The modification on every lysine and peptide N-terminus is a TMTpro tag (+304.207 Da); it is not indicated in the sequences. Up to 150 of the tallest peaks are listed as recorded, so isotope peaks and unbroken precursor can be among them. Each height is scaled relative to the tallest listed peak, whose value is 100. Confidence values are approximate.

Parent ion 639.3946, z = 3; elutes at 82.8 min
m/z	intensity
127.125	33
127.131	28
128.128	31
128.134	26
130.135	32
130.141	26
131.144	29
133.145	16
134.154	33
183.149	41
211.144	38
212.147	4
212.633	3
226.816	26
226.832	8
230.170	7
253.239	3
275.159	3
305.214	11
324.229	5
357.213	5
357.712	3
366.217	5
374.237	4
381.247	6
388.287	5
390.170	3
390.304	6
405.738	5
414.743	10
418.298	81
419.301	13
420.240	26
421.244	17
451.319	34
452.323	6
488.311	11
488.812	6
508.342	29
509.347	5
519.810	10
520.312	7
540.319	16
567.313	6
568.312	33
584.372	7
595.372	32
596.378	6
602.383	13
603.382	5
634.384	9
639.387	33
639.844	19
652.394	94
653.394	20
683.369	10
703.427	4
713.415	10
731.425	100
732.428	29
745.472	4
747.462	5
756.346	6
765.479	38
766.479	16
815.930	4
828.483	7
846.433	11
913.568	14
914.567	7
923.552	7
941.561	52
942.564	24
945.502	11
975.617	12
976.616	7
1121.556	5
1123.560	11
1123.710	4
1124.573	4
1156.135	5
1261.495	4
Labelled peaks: 451.319 y1, 508.342 y2, 595.372 y3, 652.394 y4, 765.479 y5, 975.617 y7, 488.311 y7(2+), 418.298 b1, 602.383 b3, 731.425 b4, 828.483 b5, 941.561 b6, 634.384 y4-H2O, 747.462 y5-H2O, 374.237 y5-H2O(2+), 584.372 b3-H2O, 713.415 b4-H2O, 923.552 b6-H2O, 390.304 a1, 703.427 a4, 913.568 a6, 183.149 internal PL-CO, 211.144 internal PL, 324.229 internal LPI, 381.247 internal PIIG, 305.214 tag ion, 127.125 tag reporter, 127.131 tag reporter, 128.128 tag reporter, 128.134 tag reporter, 130.135 tag reporter, 130.141 tag reporter, 131.144 tag reporter, 133.145 tag reporter, 134.154 tag reporter, 212.147 internal PL 13C, 419.301 b1 13C, 452.323 y1 13C, 488.812 y7(2+) 13C, 509.347 y2 13C, 596.378 y3 13C, 603.382 b3 13C, 653.394 y4 13C, 732.428 b4 13C, 766.479 y5 13C, 914.567 a6 13C, 942.564 b6 13C, 976.616 y7 13C
Proposed sequence: LPSQ(deam)PLPIIGSGK (prob. 0.99)
Chemical formula: C76[13C]14H152N16[15N]4O24; Calculated monoisotopic mass: 1915.1639 Da; Bonds covered: 10 of 12; Order not fixed by the main ion series: P2-S3, P7-I8

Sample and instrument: The protease used was trypsin. MS/MS acquired on Orbitrap Fusion Lumos.